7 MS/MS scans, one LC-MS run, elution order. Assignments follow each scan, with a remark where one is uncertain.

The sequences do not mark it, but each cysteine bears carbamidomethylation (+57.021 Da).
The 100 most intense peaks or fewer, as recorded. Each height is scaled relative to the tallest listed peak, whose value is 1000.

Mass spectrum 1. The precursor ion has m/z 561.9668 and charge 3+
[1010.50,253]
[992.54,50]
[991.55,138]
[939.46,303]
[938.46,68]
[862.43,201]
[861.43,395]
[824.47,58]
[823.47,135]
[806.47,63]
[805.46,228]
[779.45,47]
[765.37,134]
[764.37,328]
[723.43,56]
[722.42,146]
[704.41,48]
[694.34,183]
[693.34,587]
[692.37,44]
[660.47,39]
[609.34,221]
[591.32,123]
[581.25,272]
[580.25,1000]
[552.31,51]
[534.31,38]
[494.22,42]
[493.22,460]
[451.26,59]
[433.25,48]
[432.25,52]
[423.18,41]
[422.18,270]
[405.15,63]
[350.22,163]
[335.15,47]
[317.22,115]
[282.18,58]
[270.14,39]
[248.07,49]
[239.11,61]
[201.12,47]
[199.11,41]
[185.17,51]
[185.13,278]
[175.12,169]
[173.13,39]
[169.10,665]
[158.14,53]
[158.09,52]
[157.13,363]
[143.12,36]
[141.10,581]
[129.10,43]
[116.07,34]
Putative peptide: IVHTTGITPALSASCR [high, 99%]
Modifications: only the fixed ones | Formula: C71H122N22O23S | Precursor error: +0.7 ppm | Matched intensity: 87%
Annotated peaks:
  175.12 y1
  335.15 y2
  422.18 y3
  493.22 y4
  580.25 y5
  693.34 y6
  764.37 y7
  861.43 y8
  350.22 b3
  451.26 b4
  552.31 b5
  609.34 b6
  722.42 b7
  823.47 b8
  991.55 b10
  158.09 y1-NH3
  405.15 y3-NH3
  534.31 b5-H2O
  591.32 b6-H2O
  704.41 b7-H2O
  805.46 b8-H2O
  185.17 a2
  141.10 PA-CO internal
  157.13 AL-CO internal
  169.10 PA internal
  173.13 LS-CO internal
  185.13 AL internal
  199.11 TP internal
  201.12 LS internal
  239.11 HT internal
  248.07 SC internal
  270.14 TPA internal
  282.18 PAL internal
  158.14 AL-CO internal iso1
  494.22 y4 iso1
  581.25 y5 iso1
  694.34 y6 iso1
  765.37 y7 iso1
  806.47 b8-H2O iso1
  824.47 b8 iso1
  862.43 y8 iso1

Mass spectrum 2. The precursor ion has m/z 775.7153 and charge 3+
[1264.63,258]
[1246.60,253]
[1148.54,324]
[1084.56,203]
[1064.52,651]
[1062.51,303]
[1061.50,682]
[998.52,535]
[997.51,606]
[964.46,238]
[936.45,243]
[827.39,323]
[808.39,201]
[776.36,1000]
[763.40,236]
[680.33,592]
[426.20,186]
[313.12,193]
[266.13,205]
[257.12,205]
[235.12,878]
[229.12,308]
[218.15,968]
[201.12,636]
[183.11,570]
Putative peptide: LDGGTVHQGAQISPHFDSM[Oxidation]LAK [medium, 65%]; else LDGGTVHQGAQISPHFDSMLSK [very low, 25%]
Different peptides fit this precursor.
Annotated peaks (top candidate):
  218.15 y2
  827.39 y7
  964.46 y8
  1061.50 y9
  1148.54 y10
  229.12 b2
  680.33 b7
  808.39 b8
  936.45 b10
  1064.52 b11
  1264.63 b13
  763.40 y7-CH4SO
  997.51 y9-CH4SO
  426.20 b5-H2O
  1246.60 b13-H2O
  201.12 a2
  235.12 PH internal
  257.12 QGA internal
  266.13 HQ internal
  998.52 y9-CH4SO iso1
  1062.51 y9 iso1

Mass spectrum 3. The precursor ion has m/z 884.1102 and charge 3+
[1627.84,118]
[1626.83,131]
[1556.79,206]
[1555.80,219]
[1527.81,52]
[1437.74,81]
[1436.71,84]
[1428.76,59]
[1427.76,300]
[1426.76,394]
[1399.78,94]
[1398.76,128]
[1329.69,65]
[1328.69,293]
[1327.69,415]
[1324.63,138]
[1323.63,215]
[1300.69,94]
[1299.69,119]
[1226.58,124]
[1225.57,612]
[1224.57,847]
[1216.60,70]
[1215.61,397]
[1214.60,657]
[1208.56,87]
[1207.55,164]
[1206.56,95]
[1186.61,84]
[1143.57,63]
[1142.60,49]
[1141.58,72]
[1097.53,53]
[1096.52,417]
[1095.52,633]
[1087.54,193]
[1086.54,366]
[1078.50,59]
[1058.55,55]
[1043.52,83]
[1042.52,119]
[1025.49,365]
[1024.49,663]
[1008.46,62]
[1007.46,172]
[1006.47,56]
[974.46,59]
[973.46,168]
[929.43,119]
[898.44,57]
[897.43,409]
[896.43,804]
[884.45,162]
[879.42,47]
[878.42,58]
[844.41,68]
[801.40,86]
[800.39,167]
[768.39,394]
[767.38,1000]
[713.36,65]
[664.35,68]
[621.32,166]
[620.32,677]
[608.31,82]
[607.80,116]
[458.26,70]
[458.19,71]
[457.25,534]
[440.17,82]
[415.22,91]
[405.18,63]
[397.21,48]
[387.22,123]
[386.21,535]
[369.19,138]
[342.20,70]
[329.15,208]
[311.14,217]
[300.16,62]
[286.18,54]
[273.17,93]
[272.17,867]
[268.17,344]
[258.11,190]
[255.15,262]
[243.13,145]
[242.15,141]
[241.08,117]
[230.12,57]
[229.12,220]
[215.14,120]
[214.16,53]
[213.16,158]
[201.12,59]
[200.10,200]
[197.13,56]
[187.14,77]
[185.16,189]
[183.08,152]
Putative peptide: ATLESGERELQLVEAQEFYANPR [high, 99%]
Modifications: none | Formula: C115H180N32O40 | Precursor error: +2.0 ppm | Matched intensity: 92%
Annotated peaks:
  272.17 y2
  386.21 y3
  457.25 y4
  620.32 y5
  767.38 y6
  896.43 y7
  1024.49 y8
  1095.52 y9
  1224.57 y10
  1323.63 y11
  1436.71 y12
  286.18 b3
  415.22 b4
  844.41 b8
  973.46 b9
  1086.54 b10
  1214.60 b11
  607.80 b11²⁺
  1327.69 b12
  664.35 b12²⁺
  1426.76 b13
  1555.80 b14
  1626.83 b15
  255.15 y2-NH3
  369.19 y3-NH3
  1006.47 y8-H2O
  1007.46 y8-NH3
  1078.50 y9-NH3
  1206.56 y10-H2O
  1207.55 y10-NH3
  268.17 b3-H2O
  397.21 b4-H2O
  1058.55 a10
  1186.61 a11
  1299.69 a12
  1398.76 a13
  1527.81 a14
  185.16 LV-CO internal
  187.14 TL-CO internal
  197.13 TL-H2O internal
  200.10 AQ internal
  201.12 VE-CO internal
  213.16 LV internal
  214.16 LQ-CO internal
  215.14 TL internal
  229.12 VE internal
  242.15 LQ internal
  243.13 LE internal
  258.11 QE internal
  300.16 VEA internal
  311.14 EAQ-H2O internal
  329.15 EAQ internal
  342.20 LVE internal
  405.18 QEF internal
  458.19 EAQE internal
  273.17 y2 iso1
  387.22 y3 iso1
  458.26 y4 iso1
  608.31 b11²⁺ iso1
  621.32 y5 iso1
  768.39 y6 iso1
  897.43 y7 iso1
  898.44 y7 iso2
  974.46 b9 iso1
  1008.46 y8-NH3 iso1
  1025.49 y8 iso1
  1087.54 b10 iso1
  1096.52 y9 iso1
  1097.53 y9 iso2
  1208.56 y10-NH3 iso1
  1215.61 b11 iso1
  1216.60 b11 iso2
  1225.57 y10 iso1
  1226.58 y10 iso2
  1300.69 a12 iso1
  1324.63 y11 iso1
  1328.69 b12 iso1
  1329.69 b12 iso2
  1427.76 b13 iso1
  1428.76 b13 iso2
  1556.79 b14 iso1
  1627.84 b15 iso1

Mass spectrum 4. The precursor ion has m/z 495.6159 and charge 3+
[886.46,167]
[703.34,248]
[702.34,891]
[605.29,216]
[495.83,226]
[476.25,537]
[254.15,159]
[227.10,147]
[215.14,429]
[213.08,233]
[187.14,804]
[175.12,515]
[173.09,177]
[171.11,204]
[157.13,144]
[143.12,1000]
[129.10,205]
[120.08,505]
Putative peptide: GLTITILAPEEATR [low, 45%]; else GLTLTILAPEEATR [low, 45%]
I/L variants: identical fragment masses.
Annotated peaks (top candidate):
  175.12 y1
  476.25 y4
  605.29 y5
  702.34 y6
  886.46 y8
  171.11 b2
  254.15 b3-H2O
  143.12 a2
  173.09 AT internal
  187.14 LT-CO internal
  215.14 LT internal
  227.10 PE internal
  703.34 y6 iso1

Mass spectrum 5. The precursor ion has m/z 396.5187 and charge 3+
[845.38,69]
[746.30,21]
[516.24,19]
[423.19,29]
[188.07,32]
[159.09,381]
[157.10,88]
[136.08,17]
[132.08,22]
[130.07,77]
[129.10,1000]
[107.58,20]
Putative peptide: RLPDDWDDR [low, 60%]
Annotated peaks:
  516.24 y8²⁺
  159.09 W immonium

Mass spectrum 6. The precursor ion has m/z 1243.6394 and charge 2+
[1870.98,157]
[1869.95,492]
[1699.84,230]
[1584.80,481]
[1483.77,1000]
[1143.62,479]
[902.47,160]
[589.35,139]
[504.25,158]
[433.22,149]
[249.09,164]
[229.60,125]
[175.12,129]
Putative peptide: TM[Oxidation]LAALGLDTPGADGALSPVEALMR [fairly high, 90%]
Modifications: oxidation on M2 | Formula: C106H180N28O36S2 | Precursor error: +3.5 ppm | Matched intensity: 89%
Annotated peaks:
  175.12 y1
  1143.62 y11
  1483.77 y15
  1699.84 y17
  1869.95 y19
  249.09 b2
  433.22 b4
  504.25 b5
  902.47 b9
  1584.80 b17

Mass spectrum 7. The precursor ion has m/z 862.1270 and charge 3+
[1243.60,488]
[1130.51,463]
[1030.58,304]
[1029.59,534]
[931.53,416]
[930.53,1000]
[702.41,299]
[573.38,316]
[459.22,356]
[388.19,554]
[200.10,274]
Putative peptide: [Gln->pyro-Glu]-QYLALGDRDDLAQLVLDELALTR [fairly high, 90%]
Modifications: cyclisation to pyroglutamate on the N-terminus | Formula: C114H186N30O38 | Precursor error: +1.8 ppm | Matched intensity: 94%
Annotated peaks:
  573.38 y5
  702.41 y6
  930.53 y8
  1029.59 y9
  388.19 b3
  459.22 b4
  1130.51 b10
  1243.60 b11
  200.10 AQ internal
  931.53 y8 iso1

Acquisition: Sample source (organism): Microbacterium sp. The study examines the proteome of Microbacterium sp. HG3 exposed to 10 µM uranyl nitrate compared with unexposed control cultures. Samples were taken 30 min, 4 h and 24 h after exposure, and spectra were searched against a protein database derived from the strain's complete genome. Digestion of the proteins employed trypsin. Instrument of acquisition: Q Exactive HF.